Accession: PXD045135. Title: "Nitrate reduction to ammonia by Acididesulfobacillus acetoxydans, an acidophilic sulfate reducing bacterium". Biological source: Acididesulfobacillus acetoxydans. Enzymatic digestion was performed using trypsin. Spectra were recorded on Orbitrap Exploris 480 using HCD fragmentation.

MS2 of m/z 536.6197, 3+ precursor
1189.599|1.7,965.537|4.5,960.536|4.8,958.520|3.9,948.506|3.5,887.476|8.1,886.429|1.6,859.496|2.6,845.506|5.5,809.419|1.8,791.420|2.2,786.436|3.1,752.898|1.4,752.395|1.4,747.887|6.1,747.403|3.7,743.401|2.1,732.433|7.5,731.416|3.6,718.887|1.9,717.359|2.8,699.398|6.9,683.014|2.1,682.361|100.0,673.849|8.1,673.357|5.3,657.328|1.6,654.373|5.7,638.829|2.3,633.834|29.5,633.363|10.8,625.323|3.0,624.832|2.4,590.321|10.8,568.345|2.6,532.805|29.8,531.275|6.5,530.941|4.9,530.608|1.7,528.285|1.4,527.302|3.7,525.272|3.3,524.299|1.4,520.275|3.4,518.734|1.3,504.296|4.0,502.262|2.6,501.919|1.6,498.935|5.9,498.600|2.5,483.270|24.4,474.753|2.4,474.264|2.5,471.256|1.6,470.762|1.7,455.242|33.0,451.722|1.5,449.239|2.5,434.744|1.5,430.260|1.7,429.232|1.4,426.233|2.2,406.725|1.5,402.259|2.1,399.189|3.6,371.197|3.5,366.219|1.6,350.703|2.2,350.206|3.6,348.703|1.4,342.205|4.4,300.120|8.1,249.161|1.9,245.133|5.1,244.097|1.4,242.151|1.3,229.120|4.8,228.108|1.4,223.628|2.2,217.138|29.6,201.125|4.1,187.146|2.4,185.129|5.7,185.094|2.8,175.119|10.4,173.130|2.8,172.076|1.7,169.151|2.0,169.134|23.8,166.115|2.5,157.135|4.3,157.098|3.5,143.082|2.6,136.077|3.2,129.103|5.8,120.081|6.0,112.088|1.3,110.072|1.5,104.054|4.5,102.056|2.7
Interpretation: IMPSDVPHSLEARR
Confidence: 99%
Not ruled out: -
Mods: none | Mass error: +7.6 ppm | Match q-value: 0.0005 | Termini: one end was not made by the enzyme | Order not fixed by the main ion series: S9-E11
Assigned peaks:
102.056,Imm-E
104.054,Imm-M
110.072,Imm-H
112.088,Imm-R-NH3
157.098,internal PS-CO
166.115,y2^2
173.130,internal SL-CO
175.119,y1
185.094,internal PS
201.125,internal SL
217.138,a2
245.133,b2
300.120,internal PSD
366.219,y6^2
399.189,internal PSDV
402.259,y3
426.233,y7-NH3^2
434.744,y7^2
455.242,y12^3
474.264,y8-H2O^2
474.753,y8-NH3^2
483.270,y8^2
524.299,y9-NH3^2
530.608,prec-H2O^3
530.941,prec-NH3^3
531.275,prec-NH3^3 13C
532.805,y9^2
590.321,y10^2
624.832,y11-H2O^2
625.323,y11-NH3^2
633.834,y11^2
673.357,y12-H2O^2
673.849,y12-NH3^2
682.361,y12^2
717.359,b13^2
731.416,y6
747.887,y13^2
948.506,y8-NH3
965.537,y8